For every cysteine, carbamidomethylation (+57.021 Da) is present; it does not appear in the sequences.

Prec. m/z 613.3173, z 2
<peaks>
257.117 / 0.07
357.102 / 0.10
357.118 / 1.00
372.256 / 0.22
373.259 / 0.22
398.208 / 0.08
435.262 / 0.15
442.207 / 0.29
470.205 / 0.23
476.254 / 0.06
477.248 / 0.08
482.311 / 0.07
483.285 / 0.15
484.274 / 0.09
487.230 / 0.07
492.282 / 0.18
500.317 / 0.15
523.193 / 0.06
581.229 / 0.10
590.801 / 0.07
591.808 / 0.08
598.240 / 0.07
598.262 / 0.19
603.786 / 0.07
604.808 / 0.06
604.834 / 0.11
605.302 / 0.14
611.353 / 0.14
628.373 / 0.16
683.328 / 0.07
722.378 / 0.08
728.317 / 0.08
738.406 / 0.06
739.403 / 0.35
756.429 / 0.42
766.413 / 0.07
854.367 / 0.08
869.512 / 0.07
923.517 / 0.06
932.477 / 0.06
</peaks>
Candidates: {"[Gln->pyro-Glu]-QMNLQQQPKK": "high"}
Mods: cyclisation to pyroglutamate on the N-terminus | Formula: C52H88N16O16S | Mass error: -6.9 ppm
Peak annotations:
<peaks>
257.117 / 0.07 unknown
357.102 / 0.10 unknown
357.118 / 1.00 b3+
372.256 / 0.22 y3+
373.259 / 0.22 unknown
398.208 / 0.08 unknown
435.262 / 0.15 y7++
442.207 / 0.29 a4+
470.205 / 0.23 b4+
476.254 / 0.06 unknown
477.248 / 0.08 unknown
482.311 / 0.07 unknown
483.285 / 0.15 y4-NH3+
484.274 / 0.09 unknown
487.230 / 0.07 int. MNLQ
492.282 / 0.18 y8++
500.317 / 0.15 y4+
523.193 / 0.06 unknown
581.229 / 0.10 b5-NH3+
590.801 / 0.07 unknown
591.808 / 0.08 unknown
598.240 / 0.07 unknown
598.262 / 0.19 b5+
603.786 / 0.07 unknown
604.808 / 0.06 precursor-NH3++
604.834 / 0.11 unknown
605.302 / 0.14 unknown
611.353 / 0.14 y5-NH3+
628.373 / 0.16 y5+
683.328 / 0.07 unknown
722.378 / 0.08 unknown
728.317 / 0.08 unknown
738.406 / 0.06 unknown
739.403 / 0.35 y6-NH3+
756.429 / 0.42 y6+
766.413 / 0.07 unknown
854.367 / 0.08 b7+
869.512 / 0.07 y7+
923.517 / 0.06 unknown
932.477 / 0.06 unknown
</peaks>

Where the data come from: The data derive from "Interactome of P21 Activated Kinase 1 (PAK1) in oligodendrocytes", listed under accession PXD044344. Sample species: Rattus norvegicus. Sample details: material: primary oligodendrocyte culture cells; treatment: anti-PAK1 immunoprecipitation; time: 4 days in vitro; extract: PAK1 immunoprecipitate, in-gel trypsin digest. Proteolysis: trypsin. What were the spectra measured on? timsTOF Pro.